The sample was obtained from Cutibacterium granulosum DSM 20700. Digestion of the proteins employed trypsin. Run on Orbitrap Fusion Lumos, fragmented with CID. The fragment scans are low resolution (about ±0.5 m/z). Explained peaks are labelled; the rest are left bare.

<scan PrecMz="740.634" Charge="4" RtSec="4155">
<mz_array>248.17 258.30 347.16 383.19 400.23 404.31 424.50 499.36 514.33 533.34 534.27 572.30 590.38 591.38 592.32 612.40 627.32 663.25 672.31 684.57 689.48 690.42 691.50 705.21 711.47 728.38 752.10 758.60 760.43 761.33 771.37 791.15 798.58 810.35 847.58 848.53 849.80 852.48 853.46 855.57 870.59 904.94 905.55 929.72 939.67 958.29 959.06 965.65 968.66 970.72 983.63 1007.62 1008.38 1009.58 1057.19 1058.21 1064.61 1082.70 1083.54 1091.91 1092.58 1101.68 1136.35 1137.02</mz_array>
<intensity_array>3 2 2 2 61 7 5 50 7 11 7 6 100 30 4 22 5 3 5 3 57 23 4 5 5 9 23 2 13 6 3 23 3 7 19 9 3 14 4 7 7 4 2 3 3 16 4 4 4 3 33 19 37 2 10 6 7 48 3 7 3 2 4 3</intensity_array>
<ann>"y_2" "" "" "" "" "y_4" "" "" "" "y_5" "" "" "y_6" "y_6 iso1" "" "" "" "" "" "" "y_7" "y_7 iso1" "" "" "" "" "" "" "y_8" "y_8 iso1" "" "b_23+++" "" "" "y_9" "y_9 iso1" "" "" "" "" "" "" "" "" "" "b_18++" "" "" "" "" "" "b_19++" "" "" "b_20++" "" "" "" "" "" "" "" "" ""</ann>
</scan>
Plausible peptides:
1. NEWGQAHFPLAVGHEIAGVVSAVGEGVTK, 0.99
Modified residues: none; Calculated monoisotopic mass: 2958.4988 Da; Source protein: alcohol dehydrogenase (NADP(+)) (L860_04660, A0A9X5LUL4); Residues: 51-79; Organism: Cutibacterium granulosum